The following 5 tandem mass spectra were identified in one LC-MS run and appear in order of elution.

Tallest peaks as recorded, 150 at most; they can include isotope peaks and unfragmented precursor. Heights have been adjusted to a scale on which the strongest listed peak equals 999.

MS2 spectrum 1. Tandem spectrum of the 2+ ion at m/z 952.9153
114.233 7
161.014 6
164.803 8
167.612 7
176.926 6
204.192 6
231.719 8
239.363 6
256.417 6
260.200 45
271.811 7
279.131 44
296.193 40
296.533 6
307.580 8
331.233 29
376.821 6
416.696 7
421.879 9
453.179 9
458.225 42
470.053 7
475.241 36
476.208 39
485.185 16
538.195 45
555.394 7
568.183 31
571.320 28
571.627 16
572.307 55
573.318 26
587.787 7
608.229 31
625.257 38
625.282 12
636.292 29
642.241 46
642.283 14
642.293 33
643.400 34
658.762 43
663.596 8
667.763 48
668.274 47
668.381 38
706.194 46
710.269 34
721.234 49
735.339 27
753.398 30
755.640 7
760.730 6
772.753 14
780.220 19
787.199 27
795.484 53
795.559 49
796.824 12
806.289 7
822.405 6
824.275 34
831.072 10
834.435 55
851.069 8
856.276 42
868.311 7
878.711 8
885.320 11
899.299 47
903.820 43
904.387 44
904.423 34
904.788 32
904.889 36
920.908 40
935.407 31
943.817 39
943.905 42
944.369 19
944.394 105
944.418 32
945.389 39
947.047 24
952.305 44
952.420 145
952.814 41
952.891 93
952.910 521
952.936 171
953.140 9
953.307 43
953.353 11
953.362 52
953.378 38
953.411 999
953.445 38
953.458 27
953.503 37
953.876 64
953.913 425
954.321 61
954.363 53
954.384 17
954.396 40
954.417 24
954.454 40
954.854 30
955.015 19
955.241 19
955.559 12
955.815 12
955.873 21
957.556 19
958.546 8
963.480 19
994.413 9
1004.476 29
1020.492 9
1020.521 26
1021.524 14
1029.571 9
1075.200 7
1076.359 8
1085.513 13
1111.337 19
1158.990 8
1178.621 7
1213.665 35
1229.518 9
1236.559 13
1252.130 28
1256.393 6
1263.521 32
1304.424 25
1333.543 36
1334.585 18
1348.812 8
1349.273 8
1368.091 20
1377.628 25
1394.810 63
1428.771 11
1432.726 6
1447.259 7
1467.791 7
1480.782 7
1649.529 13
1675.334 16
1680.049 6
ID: EGGGNNLY[+79.9663]GEEM[+15.9949]VQALK
ID confidence: 90%
Lower-ranked matches: nothing close
What each peak is:
| m/z | ion |
|---|---|
| 260.200 | y2 +LK |
| 331.233 | y3 +A |
| 834.435 | y7 |
| 963.480 | y8 +E |
| 1020.492 | y9 +G |
| 1263.521 | y10 +Y[+79.9663] |
| 642.283 | b7 |
| 885.320 | b8 +Y[+79.9663] |
| 625.257 | b7-NH3 |
| 920.908 | parent-CH4SO 2+ |
| 943.905 | parent-H2O 2+ |
| 944.394 | parent-NH3 2+ |
| 952.910 | parent 2+ |

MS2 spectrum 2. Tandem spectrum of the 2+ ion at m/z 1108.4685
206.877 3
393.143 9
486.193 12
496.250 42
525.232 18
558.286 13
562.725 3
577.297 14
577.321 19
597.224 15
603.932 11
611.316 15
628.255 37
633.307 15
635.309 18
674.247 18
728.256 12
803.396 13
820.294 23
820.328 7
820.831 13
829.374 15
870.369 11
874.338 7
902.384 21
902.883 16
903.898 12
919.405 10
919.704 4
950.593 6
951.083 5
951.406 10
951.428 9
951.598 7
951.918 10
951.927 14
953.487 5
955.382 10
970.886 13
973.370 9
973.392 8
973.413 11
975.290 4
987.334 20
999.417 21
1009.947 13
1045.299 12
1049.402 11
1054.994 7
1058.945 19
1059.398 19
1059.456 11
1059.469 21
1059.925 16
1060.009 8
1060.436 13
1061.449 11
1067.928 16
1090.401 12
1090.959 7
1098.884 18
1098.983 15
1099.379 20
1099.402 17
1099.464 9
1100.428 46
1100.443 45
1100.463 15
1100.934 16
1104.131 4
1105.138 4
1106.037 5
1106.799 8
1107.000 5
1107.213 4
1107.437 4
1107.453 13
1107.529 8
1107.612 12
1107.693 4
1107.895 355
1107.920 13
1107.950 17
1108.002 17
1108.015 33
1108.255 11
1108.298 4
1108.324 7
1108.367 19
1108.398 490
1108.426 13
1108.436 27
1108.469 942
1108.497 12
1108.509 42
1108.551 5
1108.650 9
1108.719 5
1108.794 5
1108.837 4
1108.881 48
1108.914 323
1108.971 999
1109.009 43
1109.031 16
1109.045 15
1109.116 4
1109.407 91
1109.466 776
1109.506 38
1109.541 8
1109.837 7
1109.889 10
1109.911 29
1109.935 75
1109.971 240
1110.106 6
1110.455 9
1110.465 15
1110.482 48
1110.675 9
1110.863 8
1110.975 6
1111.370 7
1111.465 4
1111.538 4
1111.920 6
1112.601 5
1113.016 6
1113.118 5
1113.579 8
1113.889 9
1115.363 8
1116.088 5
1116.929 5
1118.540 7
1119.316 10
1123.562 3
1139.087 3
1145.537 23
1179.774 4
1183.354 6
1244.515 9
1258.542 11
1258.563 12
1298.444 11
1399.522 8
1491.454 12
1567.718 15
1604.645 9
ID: AEDPSQPDSAGY[+79.9663]TALHYASR
ID confidence: 85%
Lower-ranked matches: nothing close
What each peak is:
| m/z | ion |
|---|---|
| 496.250 | y4 |
| 633.307 | y5 +H |
| 902.384 | y16 2+ |
| 628.255 | b6 |
| 1298.444 | b12 |
| 999.417 | y18-H2O 2+ |
| 1059.469 | parent-H3PO4 2+ |
| 1099.464 | parent-H2O 2+ |
| 1108.469 | parent 2+ |
| 902.883 | y16 2+ iso1 |

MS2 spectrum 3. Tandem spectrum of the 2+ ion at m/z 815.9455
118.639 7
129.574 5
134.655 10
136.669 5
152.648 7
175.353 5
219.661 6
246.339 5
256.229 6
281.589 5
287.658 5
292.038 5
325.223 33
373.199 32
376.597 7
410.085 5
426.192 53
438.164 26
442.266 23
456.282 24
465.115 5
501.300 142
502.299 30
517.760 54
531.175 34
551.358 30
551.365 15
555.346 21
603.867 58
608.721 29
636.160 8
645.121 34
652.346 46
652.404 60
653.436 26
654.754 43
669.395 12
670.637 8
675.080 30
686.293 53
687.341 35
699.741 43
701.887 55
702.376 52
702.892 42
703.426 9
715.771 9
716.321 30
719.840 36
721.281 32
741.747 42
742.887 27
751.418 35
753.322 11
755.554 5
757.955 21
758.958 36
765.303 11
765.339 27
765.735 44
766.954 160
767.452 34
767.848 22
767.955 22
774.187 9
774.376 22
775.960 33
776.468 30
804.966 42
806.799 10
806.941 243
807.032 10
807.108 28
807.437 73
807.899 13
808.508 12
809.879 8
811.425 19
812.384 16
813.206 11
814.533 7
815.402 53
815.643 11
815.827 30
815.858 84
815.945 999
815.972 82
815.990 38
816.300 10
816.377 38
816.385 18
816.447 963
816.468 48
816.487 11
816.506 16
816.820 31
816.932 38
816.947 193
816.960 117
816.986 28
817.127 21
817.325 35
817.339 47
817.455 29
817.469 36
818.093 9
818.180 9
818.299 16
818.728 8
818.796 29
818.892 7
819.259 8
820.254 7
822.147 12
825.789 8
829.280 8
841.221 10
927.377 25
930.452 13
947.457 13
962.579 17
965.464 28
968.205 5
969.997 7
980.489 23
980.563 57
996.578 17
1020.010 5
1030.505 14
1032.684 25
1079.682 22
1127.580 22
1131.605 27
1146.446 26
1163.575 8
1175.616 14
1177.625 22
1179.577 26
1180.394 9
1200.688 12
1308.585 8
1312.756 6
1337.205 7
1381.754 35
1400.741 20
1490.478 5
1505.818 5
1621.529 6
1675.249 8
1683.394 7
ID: EVVKPVPITS[+79.9663]PAVSK
ID confidence: 90%
Lower-ranked matches: EVVKPVPIT[+79.9663]SPAVSK - 10%
The doubt is over which residue is modified.
What each peak is under the best match:
| m/z | ion |
|---|---|
| 501.300 | y5 |
| 1175.616 | y11 |
| 652.346 | y12 2+ +K |
| 701.887 | y13 2+ +V |
| 751.418 | y14 2+ +V |
| 456.282 | b4 |
| 652.404 | b6 +PV |
| 742.887 | b14 2+ |
| 980.563 | y10-H3PO4 |
| 1200.688 | b12-H3PO4 |
| 766.954 | parent-H3PO4 2+ |
| 806.941 | parent-H2O 2+ |
| 815.945 | parent 2+ |
| 325.223 | int VKP |
| 502.299 | y5 iso1 |
| 767.452 | parent-H3PO4 2+ iso1 |
| 767.955 | parent-H3PO4 2+ iso2 |
| 807.437 | parent-H2O 2+ iso1 |

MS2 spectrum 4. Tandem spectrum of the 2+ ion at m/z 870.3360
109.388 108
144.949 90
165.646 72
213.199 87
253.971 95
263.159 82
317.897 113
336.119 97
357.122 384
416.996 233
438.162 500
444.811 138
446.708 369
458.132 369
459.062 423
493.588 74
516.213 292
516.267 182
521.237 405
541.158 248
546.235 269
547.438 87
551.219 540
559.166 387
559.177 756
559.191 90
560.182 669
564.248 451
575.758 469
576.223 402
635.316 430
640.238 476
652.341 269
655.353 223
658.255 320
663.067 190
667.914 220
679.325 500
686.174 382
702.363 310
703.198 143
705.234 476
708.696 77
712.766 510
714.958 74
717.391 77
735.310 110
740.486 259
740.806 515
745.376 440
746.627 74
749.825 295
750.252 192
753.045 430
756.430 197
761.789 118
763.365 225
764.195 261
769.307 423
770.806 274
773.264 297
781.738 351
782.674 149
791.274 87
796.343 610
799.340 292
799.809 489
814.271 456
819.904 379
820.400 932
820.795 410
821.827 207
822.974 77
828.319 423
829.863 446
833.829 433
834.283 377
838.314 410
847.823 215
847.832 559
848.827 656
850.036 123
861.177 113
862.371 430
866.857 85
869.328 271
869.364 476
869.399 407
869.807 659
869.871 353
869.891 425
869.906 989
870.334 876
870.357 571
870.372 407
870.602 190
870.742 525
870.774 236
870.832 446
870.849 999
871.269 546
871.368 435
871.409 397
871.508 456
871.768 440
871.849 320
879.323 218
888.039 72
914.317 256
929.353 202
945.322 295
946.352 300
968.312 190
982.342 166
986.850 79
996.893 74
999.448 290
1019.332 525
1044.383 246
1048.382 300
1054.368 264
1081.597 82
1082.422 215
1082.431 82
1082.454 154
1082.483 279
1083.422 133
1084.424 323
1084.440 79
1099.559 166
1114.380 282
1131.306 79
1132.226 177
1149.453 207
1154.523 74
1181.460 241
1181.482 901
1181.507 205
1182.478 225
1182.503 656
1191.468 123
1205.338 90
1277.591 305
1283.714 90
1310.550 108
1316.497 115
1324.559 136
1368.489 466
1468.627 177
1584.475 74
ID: DSLY[+79.9663]VDGDC[+57.0215]TMDIR
ID confidence: 90%
Lower-ranked matches: nothing close
What each peak is:
| m/z | ion |
|---|---|
| 635.316 | y5 |
| 1082.422 | y9 |
| 1181.482 | y10 +V |
| 712.766 | y11 2+ +Y[+79.9663] |
| 769.307 | y12 2+ +L |
| 559.177 | b4 |
| 658.255 | b5 +V |
| 773.264 | b6 +D |
| 945.322 | b8 +GD |
| 516.267 | y4-H2O |
| 541.158 | b4-H2O |
| 640.238 | b5-H2O |
| 870.334 | parent 2+ |
| 1182.478 | y10 iso1 |

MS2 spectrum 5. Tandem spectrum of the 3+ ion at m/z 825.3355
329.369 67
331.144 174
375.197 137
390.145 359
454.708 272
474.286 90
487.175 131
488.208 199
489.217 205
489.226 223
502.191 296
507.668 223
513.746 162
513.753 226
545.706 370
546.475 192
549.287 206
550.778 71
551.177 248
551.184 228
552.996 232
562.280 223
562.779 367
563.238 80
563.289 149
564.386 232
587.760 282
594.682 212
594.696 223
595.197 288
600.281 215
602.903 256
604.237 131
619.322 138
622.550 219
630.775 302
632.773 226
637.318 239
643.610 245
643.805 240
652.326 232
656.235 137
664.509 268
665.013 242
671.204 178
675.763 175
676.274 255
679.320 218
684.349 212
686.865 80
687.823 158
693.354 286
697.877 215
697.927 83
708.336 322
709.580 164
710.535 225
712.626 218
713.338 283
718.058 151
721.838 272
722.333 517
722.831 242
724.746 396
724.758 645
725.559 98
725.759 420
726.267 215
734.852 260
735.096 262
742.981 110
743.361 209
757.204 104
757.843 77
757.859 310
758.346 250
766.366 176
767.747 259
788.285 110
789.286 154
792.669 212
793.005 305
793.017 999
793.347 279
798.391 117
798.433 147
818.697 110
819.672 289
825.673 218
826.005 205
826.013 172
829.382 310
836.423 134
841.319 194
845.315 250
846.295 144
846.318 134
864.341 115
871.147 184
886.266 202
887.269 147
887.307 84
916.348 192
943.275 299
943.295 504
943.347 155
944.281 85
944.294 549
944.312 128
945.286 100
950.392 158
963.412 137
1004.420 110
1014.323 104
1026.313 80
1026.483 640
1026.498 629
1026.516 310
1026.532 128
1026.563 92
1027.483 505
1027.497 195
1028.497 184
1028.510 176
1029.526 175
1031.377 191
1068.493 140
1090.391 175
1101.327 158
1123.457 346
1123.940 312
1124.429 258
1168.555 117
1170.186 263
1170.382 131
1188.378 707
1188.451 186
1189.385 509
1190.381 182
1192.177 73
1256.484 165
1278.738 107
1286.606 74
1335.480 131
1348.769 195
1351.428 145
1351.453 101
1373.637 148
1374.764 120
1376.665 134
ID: IDFVAHDDIPYSSAGS[+79.9663]DDVY[+79.9663]K
ID confidence: 99%
Lower-ranked matches: nothing close
What each peak is:
| m/z | ion |
|---|---|
| 390.145 | y2 +Y[+79.9663]K |
| 489.217 | y3 +V |
| 604.237 | y4 +D |
| 886.266 | y6 +S[+79.9663]D |
| 943.275 | y7 +G |
| 1014.323 | y8 +A |
| 507.668 | y8 2+ |
| 551.184 | y9 2+ +S |
| 1188.378 | y10 +S |
| 594.696 | y10 2+ |
| 1351.428 | y11 +Y |
| 724.758 | y12 2+ +P |
| 1123.457 | y19 2+ |
| 798.391 | b7 |
| 1026.483 | b9 +DI |
| 513.746 | b9 2+ |
| 562.280 | b10 2+ +P |
| 1286.606 | b11 +Y |
| 643.805 | b11 2+ |
| 1373.637 | b12 +S |
| 766.366 | b14 2+ +SA |
| 788.285 | y6-H3PO4 |
| 845.315 | y7-H3PO4 |
| 916.348 | y8-H3PO4 |
| 502.191 | y9-H3PO4 2+ |
| 1090.391 | y10-H3PO4 |
| 1170.382 | y10-H2O |
| 545.706 | y10-H3PO4 2+ |
| 675.763 | y12-H3PO4 2+ |
| 887.307 | y15-H2O 2+ |
| 721.838 | b13-H2O 2+ |
| 829.382 | b16-H3PO4 2+ |
| 792.669 | parent-H3PO4 3+ |
| 819.672 | parent-NH3 3+ |
| 595.197 | y10 2+ iso1 |
| 793.005 | parent-H3PO4 3+ iso1 |
| 846.318 | y7-H3PO4 iso1 |
| 887.269 | y6 iso1 |
| 944.281 | y7 iso1 |
| 945.286 | y7 iso2 |
| 1189.385 | y10 iso1 |
| 1190.381 | y10 iso2 |

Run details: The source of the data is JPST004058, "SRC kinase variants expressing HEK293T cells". The sample under study is from Homo sapiens. Sample details: strain: HEK293T; material: cell lysate; extract: TiO2 phosphopeptide enrichment. Enzyme: trypsin.